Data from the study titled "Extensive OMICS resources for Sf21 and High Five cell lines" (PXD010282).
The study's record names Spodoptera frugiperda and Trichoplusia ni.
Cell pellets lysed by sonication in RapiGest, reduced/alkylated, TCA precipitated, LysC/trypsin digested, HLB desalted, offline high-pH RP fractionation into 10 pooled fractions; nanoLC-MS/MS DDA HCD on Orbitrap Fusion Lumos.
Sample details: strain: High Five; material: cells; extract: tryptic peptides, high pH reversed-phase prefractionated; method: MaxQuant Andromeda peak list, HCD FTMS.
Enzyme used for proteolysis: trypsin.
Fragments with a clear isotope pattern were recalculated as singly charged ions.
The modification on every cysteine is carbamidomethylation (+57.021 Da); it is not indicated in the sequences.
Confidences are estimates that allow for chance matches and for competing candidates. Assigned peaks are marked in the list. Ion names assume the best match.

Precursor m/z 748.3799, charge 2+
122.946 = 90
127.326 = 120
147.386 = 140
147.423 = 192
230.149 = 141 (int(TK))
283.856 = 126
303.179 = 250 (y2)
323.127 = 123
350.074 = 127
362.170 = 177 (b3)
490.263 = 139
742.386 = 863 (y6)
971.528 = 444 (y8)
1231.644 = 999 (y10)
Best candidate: YTPYTKPVQDQR
Reliability: fairly confident
Lower-ranked matches: none
Modifications: none
Molecular formula: C67H102N18O21
Calculated monoisotopic mass: 1494.7467 Da
Error: -1.0 ppm
Explained intensity: 73%
Backbone bonds with an ion: 5 of 11
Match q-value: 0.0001
Protein match: Small integral membrane protein 12-A (LOC113498679, A0A7E5W1T7)
Location: 39-50
Precursor neutral mass: 1494.745 Da